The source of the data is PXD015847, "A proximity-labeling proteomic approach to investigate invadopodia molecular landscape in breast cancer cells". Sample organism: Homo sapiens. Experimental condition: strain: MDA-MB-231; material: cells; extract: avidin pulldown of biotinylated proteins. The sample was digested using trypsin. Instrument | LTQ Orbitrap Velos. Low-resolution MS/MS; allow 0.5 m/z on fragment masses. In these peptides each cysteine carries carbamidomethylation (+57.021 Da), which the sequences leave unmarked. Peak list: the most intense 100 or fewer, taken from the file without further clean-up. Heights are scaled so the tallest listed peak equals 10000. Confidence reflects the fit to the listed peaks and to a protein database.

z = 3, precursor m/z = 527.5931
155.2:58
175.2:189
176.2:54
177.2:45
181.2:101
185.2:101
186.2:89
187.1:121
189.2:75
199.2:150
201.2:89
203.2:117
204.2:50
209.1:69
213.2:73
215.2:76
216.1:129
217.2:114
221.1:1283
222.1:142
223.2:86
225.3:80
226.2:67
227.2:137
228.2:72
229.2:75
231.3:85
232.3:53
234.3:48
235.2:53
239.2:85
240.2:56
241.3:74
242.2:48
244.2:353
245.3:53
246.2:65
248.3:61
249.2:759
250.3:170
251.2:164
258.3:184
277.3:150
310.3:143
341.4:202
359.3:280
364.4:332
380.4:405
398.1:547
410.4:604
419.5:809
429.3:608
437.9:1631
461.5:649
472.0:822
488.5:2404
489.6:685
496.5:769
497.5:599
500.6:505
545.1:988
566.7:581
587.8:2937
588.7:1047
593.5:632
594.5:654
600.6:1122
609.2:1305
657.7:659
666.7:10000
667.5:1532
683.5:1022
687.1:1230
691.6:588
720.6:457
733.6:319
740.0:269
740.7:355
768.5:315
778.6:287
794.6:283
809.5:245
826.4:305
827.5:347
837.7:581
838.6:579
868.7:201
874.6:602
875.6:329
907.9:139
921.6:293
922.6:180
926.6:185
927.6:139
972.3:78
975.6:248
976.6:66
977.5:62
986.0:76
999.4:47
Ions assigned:
- a2, 221.1
- b2, 249.2
- b7^2, 410.4
- b8^2, 488.5
- y10-18^2, 600.6
- y10^2, 609.2
- y11^2, 666.7
- b8, 975.6
- b8 iso1, 976.6
Best hit: FTDDNILRSQSER (tentative) or TFDQLTPEESKER via the M+1 peak (doubtful)
Measured neutral mass: 1579.757 Da